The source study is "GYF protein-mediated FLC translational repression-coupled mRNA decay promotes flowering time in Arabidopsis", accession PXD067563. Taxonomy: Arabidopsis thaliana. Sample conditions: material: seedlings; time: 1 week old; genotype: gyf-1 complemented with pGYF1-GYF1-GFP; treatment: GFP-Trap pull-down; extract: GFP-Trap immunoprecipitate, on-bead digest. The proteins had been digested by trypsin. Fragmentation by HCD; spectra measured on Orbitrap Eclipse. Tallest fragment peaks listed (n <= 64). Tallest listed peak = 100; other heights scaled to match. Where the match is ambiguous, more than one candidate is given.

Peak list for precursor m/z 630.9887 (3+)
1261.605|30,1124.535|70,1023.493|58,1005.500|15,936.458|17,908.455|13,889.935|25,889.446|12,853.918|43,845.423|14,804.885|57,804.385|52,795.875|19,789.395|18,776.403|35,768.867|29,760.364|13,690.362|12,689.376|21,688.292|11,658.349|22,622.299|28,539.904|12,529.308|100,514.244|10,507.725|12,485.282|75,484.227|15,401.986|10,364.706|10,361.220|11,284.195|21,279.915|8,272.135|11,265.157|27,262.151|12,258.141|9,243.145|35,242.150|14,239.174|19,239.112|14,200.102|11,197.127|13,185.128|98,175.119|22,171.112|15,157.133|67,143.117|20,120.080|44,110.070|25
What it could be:
1) LAVAGAFHTSFMEPAVSR: 99%
Modifications: none | Bond coverage: 14 of 17 | Measured neutral mass: 1889.944 Da | Residues whose order the peaks leave open: G5-F7, P14-A15
Peak assignments:
175.12  y(1)
262.15  y(2)
361.22  y(3)
529.31  y(5)
265.16  y(5)++
658.35  y(6)
789.40  y(7)
936.46  y(8)
1023.49  y(9)
1124.54  y(10)
1261.61  y(11)
768.87  y(14)++
804.39  y(15)++
853.92  y(16)++
889.45  y(17)++
185.13  b(2)
284.20  b(3)
622.30  y(11)-H2O++
760.36  y(14)-NH3++
795.88  y(15)-NH3++
157.13  a(2)
143.12  internal-AV-CO
171.11  internal-AV
200.10  internal-AGA
239.11  internal-HT
242.15  internal-AVA
110.07  H immonium
120.08  F immonium
804.89  y(15)++ M+1